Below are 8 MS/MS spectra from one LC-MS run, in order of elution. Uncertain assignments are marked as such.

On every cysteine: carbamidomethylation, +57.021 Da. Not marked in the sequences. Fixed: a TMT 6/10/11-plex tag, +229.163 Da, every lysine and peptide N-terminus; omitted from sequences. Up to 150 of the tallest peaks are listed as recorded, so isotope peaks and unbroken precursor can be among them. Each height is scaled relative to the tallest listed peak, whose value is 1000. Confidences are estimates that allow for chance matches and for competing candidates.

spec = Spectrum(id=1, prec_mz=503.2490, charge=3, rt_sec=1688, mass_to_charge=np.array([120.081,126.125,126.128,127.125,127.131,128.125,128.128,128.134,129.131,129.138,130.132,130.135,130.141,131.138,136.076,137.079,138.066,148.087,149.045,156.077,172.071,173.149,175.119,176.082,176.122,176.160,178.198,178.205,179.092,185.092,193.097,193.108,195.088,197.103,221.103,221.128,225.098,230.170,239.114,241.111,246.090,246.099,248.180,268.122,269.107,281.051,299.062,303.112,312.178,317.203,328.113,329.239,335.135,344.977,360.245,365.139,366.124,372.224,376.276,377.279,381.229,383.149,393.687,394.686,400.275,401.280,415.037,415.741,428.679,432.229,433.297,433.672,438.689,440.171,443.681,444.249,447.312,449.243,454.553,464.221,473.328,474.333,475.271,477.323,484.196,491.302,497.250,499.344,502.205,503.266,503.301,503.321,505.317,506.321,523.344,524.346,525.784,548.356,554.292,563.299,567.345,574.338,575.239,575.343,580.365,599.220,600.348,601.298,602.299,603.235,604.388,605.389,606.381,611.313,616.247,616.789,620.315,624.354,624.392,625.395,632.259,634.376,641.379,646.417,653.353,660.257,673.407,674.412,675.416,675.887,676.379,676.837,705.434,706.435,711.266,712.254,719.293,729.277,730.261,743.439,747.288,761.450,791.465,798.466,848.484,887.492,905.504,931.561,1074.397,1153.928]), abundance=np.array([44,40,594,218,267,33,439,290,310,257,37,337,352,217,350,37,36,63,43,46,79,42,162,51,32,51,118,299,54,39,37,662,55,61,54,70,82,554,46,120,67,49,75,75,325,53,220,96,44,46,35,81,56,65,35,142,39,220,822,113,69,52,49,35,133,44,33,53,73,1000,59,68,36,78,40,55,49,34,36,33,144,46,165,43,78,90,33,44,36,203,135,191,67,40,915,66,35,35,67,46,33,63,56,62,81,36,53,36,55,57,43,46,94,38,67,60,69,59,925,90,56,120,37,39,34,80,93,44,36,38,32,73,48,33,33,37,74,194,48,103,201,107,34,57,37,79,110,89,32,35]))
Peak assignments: none made
Match: not identified
Neutral mass: 1506.725 Da

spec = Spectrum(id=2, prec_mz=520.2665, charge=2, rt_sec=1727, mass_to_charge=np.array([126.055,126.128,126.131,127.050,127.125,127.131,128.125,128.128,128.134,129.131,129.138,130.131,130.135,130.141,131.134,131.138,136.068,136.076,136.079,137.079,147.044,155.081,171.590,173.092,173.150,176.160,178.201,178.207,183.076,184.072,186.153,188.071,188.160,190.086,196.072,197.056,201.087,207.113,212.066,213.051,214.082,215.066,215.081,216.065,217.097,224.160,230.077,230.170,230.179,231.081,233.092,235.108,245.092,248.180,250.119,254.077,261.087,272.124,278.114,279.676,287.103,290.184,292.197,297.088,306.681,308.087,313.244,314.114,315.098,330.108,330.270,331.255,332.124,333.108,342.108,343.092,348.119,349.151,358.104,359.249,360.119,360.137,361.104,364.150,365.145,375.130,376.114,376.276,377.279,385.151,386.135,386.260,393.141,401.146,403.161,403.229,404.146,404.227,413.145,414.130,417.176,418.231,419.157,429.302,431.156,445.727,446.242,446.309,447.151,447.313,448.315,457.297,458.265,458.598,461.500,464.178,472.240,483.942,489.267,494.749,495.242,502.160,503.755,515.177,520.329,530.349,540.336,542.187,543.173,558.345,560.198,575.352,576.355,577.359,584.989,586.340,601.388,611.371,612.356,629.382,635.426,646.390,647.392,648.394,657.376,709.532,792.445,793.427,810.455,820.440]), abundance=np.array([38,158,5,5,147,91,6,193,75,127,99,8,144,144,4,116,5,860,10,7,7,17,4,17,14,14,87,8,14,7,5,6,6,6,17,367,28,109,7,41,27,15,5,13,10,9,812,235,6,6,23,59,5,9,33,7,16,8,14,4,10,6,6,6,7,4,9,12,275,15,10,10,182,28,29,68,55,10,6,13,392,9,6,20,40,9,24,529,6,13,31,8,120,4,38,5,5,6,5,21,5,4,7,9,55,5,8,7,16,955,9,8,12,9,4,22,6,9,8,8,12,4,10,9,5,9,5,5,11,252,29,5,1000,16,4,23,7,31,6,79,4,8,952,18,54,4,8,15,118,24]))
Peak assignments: none made
Match: no confident match
Neutral mass: 1038.518 Da

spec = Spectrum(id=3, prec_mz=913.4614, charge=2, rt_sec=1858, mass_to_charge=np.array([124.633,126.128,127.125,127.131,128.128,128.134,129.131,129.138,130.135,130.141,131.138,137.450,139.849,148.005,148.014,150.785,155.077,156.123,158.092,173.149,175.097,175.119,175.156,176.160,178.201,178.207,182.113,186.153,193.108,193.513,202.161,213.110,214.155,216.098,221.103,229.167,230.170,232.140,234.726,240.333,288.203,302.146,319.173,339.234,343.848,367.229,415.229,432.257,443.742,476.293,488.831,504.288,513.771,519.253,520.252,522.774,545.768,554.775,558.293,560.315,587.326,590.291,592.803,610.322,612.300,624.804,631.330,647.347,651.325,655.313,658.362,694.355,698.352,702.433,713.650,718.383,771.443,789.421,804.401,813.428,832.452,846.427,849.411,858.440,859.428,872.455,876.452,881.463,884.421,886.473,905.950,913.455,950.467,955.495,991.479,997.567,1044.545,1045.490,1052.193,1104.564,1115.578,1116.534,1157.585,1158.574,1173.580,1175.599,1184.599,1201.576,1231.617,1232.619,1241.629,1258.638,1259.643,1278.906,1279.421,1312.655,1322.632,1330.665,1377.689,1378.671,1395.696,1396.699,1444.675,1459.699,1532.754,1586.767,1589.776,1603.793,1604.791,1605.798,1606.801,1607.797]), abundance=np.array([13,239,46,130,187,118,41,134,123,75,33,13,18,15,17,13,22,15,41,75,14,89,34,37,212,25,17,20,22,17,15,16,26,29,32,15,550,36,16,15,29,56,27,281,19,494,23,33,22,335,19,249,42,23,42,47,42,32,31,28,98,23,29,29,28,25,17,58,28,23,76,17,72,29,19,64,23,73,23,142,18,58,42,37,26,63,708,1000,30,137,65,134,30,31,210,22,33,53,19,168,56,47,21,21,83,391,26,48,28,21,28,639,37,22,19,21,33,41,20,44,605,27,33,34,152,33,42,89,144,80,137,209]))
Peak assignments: 175.119 y1 +R, 232.140 y2 +G, 319.173 y3 +S, 432.257 y4 +L, 560.315 y5 +Q, 647.347 y6 +S, 718.383 y7 +A, 789.421 y8 +A, 876.452 y9 +S, 991.479 y10 +D, 1104.564 y11 +L, 1175.599 y12 +A, 1322.632 y13 +M[Oxidation], 1459.699 y14 +H, 367.229 b1 +H, 504.288 b2 +H, 651.325 b3 +M[Oxidation], 950.467 b6 +ALD, 519.253 b7++ +S, 554.775 b8++ +A, 590.291 b9++ +A, 158.092 y1-NH3, 302.146 y3-NH3, 415.229 y4-NH3, 858.440 y9-H2O, 859.428 y9-NH3, 1157.585 y12-H2O, 1158.574 y12-NH3, 1258.638 y13-CH4SO, 1395.696 y14-CH4SO, 587.326 b3-CH4SO, 658.362 b4-CH4SO, 771.443 b5-CH4SO, 886.473 b6-CH4SO, 1044.545 b8-CH4SO, 545.768 b8-H2O++, 1115.578 b9-CH4SO, 624.804 b10-H2O++, 1330.665 b11-CH4SO, 339.234 a1, 476.293 a2, 881.463 precursor-CH4SO++, 230.170 intact tag, 126.128 tag reporter, 127.125 tag reporter, 127.131 tag reporter, 128.128 tag reporter, 128.134 tag reporter, 129.131 tag reporter, 129.138 tag reporter, 130.135 tag reporter, 130.141 tag reporter, 131.138 tag reporter, 1259.643 y13-CH4SO 13C, 1396.699 y14-CH4SO 13C
Match: HHM[Oxidation]ALDSAASQLSGR
Certainty: confident
Alternative assignments: none close
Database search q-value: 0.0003
Source protein: Receptor expression-enhancing protein 6 (Reep6, Q9JM62)
Taxon: Mus musculus
Neutral mass: 1824.908 Da

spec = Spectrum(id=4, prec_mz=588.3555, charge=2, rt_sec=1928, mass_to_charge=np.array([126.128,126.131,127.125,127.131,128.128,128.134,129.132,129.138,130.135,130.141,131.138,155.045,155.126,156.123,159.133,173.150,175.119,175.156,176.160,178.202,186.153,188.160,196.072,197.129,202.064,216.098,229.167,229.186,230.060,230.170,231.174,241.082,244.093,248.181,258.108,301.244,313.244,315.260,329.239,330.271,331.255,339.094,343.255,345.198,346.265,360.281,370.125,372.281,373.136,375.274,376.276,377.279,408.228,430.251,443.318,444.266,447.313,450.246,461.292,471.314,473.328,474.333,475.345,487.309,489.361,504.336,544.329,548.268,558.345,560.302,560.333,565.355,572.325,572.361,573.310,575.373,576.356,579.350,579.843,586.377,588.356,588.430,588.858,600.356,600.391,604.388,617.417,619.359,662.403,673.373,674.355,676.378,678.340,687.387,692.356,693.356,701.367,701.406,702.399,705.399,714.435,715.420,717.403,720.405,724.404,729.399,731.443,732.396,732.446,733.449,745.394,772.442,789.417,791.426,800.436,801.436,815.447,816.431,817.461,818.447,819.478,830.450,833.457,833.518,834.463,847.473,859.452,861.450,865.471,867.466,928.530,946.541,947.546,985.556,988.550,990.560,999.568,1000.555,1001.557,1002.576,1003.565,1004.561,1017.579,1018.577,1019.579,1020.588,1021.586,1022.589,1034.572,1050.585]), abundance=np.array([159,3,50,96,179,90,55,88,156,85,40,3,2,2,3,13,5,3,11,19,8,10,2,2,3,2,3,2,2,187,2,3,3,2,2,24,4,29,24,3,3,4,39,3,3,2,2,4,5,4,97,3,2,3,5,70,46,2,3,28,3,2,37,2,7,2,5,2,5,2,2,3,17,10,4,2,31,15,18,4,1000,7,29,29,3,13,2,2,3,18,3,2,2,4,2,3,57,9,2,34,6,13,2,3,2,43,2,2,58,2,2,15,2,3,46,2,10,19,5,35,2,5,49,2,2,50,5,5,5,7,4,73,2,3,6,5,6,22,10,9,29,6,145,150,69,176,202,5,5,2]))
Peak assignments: none made
Match: none found
Neutral mass: 1174.696 Da

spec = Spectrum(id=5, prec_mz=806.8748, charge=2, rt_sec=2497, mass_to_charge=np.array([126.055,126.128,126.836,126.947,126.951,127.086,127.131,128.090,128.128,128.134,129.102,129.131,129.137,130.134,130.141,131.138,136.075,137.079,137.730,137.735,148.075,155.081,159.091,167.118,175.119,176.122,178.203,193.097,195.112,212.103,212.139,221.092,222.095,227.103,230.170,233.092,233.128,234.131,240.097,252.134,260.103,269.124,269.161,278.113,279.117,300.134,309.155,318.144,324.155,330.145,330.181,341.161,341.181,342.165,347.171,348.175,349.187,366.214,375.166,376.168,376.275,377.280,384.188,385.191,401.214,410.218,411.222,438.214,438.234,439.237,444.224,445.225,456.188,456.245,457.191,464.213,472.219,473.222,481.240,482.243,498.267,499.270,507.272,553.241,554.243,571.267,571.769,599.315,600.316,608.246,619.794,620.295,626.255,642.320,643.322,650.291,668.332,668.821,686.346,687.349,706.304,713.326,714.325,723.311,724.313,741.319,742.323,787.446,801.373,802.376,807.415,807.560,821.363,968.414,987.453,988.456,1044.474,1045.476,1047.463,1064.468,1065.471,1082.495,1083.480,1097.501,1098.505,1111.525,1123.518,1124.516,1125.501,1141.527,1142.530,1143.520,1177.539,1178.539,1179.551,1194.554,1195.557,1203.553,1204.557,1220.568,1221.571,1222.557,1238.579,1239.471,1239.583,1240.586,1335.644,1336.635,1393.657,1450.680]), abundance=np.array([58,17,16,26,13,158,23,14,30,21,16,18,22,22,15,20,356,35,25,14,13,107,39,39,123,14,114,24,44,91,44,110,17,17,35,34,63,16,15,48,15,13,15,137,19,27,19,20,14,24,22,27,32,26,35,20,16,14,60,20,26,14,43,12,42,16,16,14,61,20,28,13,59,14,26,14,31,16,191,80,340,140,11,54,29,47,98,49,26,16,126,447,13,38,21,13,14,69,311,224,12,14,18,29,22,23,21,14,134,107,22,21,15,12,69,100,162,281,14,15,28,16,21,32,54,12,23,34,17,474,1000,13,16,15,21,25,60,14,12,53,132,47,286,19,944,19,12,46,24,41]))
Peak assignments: none made
Match: unknown
Neutral mass: 1611.735 Da

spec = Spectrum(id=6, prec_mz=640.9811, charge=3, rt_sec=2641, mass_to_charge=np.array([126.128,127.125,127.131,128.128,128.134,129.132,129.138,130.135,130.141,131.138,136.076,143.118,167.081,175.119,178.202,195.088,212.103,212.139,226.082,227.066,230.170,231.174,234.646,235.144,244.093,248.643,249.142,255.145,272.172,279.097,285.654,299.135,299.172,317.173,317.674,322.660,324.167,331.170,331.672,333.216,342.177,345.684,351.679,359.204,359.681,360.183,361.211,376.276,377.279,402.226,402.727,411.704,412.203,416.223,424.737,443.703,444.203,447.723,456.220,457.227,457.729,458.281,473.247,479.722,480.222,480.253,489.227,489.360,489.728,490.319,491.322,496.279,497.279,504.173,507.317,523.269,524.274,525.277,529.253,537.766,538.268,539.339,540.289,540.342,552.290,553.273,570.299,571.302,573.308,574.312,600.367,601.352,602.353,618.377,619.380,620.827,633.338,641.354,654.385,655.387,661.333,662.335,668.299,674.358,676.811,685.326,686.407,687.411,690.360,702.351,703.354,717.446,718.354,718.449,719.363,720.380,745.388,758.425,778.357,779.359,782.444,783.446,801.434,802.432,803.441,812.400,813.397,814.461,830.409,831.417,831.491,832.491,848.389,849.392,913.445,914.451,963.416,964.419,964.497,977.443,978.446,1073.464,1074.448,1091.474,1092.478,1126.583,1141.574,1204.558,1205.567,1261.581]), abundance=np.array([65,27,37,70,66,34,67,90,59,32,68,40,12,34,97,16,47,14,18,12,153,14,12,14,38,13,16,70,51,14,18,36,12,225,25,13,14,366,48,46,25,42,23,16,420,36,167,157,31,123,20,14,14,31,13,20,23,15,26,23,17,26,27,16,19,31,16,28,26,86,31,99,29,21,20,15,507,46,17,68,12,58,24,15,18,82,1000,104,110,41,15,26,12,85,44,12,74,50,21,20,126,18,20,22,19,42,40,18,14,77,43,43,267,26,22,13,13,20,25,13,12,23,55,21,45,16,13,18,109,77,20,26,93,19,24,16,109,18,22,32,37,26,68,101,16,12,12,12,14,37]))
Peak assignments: none made
Match: not identified
Neutral mass: 1919.921 Da
A peptide near this m/z would explain some peaks: MYHGIQDYDPNSPR [z=3] - 175.119 y1, 272.172 y2, 359.204 y3, 473.247 y4, 524.274 b2, 570.299 y5, 661.333 b3, 685.326 y6, 718.354 b4, 848.389 y7, 963.416 y8, 1091.474 y9, 1204.558 y10, 1261.581 y11

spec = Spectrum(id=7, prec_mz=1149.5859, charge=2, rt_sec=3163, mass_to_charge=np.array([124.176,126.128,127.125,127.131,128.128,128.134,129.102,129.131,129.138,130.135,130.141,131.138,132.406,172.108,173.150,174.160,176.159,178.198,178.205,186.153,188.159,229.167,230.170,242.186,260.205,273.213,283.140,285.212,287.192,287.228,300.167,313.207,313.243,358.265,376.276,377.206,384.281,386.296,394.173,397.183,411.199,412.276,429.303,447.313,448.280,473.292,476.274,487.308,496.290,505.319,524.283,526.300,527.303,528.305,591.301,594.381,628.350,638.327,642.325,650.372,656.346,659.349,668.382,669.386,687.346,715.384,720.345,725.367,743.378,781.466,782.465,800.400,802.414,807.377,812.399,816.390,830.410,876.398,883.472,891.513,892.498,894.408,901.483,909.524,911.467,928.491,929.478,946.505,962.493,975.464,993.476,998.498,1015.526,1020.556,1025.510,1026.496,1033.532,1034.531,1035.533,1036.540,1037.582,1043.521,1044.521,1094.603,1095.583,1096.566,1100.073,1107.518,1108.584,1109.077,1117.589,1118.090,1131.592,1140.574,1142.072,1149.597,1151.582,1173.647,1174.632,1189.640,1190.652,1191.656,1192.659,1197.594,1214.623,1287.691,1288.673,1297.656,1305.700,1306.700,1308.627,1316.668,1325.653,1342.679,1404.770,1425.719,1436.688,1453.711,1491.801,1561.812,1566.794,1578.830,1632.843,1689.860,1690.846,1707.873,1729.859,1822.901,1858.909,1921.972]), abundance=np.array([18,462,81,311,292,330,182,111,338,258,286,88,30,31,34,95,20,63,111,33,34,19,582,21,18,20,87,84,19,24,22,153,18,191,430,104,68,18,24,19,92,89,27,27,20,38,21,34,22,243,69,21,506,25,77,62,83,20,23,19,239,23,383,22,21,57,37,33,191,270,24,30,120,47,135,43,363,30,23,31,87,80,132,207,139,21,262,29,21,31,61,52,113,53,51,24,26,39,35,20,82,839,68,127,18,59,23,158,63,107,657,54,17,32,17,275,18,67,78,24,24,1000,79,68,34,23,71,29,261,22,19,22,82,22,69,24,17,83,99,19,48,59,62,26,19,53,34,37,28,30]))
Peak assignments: 376.276 y1 +K, 505.319 y2 +E, 668.382 y3 +Y, 781.466 y4 +L, 909.524 y5 +Q, 1037.582 y6 +Q, 1094.603 y7 +G, 1191.656 y8 +P, 1305.700 y9 +N, 1404.770 y10 +V, 1491.801 y11 +S, 1578.830 y12 +S, 1707.873 y13 +E, 1822.901 y14 +D, 1921.972 y15 +V, 377.206 b1 +M[Oxidation], 476.274 b2 +V, 591.301 b3 +D, 720.345 b4 +E, 807.377 b5 +S, 894.408 b6 +S, 993.476 b7 +V, 1107.518 b8 +N, 358.265 y1-H2O, 487.308 y2-H2O, 650.372 y3-H2O, 891.513 y5-H2O, 892.498 y5-NH3, 1020.556 y6-NH3, 1173.647 y8-H2O, 1174.632 y8-NH3, 1287.691 y9-H2O, 1288.673 y9-NH3, 1561.812 y12-NH3, 1689.860 y13-H2O, 412.276 b2-CH4SO, 527.303 b3-CH4SO, 656.346 b4-CH4SO, 743.378 b5-CH4SO, 830.410 b6-CH4SO, 876.398 b6-H2O, 929.478 b7-CH4SO, 975.464 b7-H2O, 1043.521 b8-CH4SO, 1197.594 b10-CH4SO, 1325.653 b11-CH4SO, 1453.711 b12-CH4SO, 1566.794 b13-CH4SO, 1729.859 b14-CH4SO, 1858.909 b15-CH4SO, 448.280 a2, 1117.589 precursor-CH4SO++, 1140.574 precursor-H2O++, 283.140 int PGQ, 397.183 int NPGQ, 411.199 int PGQQ, 524.283 int PGQQL, 687.346 int PGQQLY, 230.170 intact tag, 126.128 tag reporter, 127.125 tag reporter, 127.131 tag reporter, 128.128 tag reporter, 128.134 tag reporter, 129.131 tag reporter, 129.138 tag reporter, 130.135 tag reporter, 130.141 tag reporter, 131.138 tag reporter, 528.305 b3-CH4SO 13C, 669.386 y3 13C, 782.465 y4 13C, 1044.521 b8-CH4SO 13C, 1118.090 precursor-CH4SO++ 13C, 1192.659 y8 13C, 1306.700 y9 13C
Match: M[Oxidation]VDESSVNPGQQLYEK
Certainty: confident
Alternative assignments: none close
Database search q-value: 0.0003
Source protein: Hexokinase-4 (Gck, P52792)
Taxon: Mus musculus
Neutral mass: 2297.157 Da

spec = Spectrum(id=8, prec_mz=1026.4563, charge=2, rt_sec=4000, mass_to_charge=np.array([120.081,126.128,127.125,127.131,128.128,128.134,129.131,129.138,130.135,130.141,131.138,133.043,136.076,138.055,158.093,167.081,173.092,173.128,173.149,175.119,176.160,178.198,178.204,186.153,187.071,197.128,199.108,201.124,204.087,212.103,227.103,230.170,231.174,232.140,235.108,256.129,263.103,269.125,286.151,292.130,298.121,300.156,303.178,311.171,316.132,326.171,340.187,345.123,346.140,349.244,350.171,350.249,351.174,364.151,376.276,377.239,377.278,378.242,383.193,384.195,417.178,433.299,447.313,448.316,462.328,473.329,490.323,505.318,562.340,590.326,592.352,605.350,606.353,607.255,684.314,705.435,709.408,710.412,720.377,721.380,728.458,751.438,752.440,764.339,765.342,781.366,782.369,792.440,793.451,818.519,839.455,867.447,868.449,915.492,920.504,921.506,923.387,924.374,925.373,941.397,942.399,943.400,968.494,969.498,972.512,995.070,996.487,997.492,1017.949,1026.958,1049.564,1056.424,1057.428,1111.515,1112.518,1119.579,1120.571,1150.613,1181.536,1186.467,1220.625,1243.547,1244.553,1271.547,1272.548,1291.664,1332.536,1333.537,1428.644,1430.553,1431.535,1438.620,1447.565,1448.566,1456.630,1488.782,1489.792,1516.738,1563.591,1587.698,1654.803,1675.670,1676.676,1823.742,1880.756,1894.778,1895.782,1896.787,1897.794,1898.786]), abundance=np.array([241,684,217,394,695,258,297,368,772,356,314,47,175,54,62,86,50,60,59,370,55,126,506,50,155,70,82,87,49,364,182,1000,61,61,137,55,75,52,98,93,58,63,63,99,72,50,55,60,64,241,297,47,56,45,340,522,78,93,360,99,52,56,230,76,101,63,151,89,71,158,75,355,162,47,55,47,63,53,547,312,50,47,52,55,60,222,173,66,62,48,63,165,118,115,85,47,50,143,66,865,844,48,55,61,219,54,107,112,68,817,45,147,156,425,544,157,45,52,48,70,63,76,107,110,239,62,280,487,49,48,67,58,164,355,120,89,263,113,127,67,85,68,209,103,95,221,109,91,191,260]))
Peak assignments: 175.119 y1 +R, 303.178 y2 +Q, 684.314 y5 +SMY, 781.366 y6 +P, 941.397 y7 +C, 1056.424 y8 +D, 1332.536 y10 +FE, 1447.565 y11 +D, 1675.670 y13 +LD, 377.239 b1 +F, 490.323 b2 +L, 605.350 b3 +D, 720.377 b4 +D, 867.447 b5 +F, 996.487 b6 +E, 1111.515 b7 +D, 1271.547 b8 +C, 158.093 y1-NH3, 286.151 y2-NH3, 764.339 y6-NH3, 923.387 y7-H2O, 924.374 y7-NH3, 349.244 a1, 462.328 a2, 839.455 a5, 968.494 a6, 1243.547 a8, 1017.949 precursor-NH3++, 298.121 int PSM-H2O, 316.132 int PSM, 345.123 int CPS, 607.255 int PSMYQ, 120.081 imm F, 133.043 imm C(cam), 136.076 imm Y, 230.170 intact tag, 126.128 tag reporter, 127.125 tag reporter, 127.131 tag reporter, 128.128 tag reporter, 128.134 tag reporter, 129.131 tag reporter, 129.138 tag reporter, 130.135 tag reporter, 130.141 tag reporter, 131.138 tag reporter, 231.174 intact tag 13C, 350.249 a1 13C, 378.242 b1 13C, 606.353 b3 13C, 721.380 b4 13C, 782.369 y6 13C, 868.449 b5 13C, 925.373 y7-NH3 13C, 942.399 y7 13C, 943.400 y7 13C2, 969.498 a6 13C, 997.492 b6 13C, 1057.428 y8 13C, 1112.518 b7 13C, 1244.553 a8 13C
Match: FLDDFEDCPSMYQR
Certainty: confident
Alternative assignments: none close
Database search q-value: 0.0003
Source protein: Gamma-glutamylaminecyclotransferase (Ggact, Q923B0)
Taxon: Mus musculus
Neutral mass: 2050.898 Da

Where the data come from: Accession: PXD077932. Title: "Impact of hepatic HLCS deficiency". Taxonomy: Mus musculus. Experimental condition: run type: fraction series; material: liver; genotype: Hlcs floxed; time: 24 h fasted; tmt mix: eGFP-injected control and iCre-injected Hlcs liver knockout; fraction: 16. The protease used was trypsin. Which instrument and fragmentation? Orbitrap Fusion Lumos and HCD.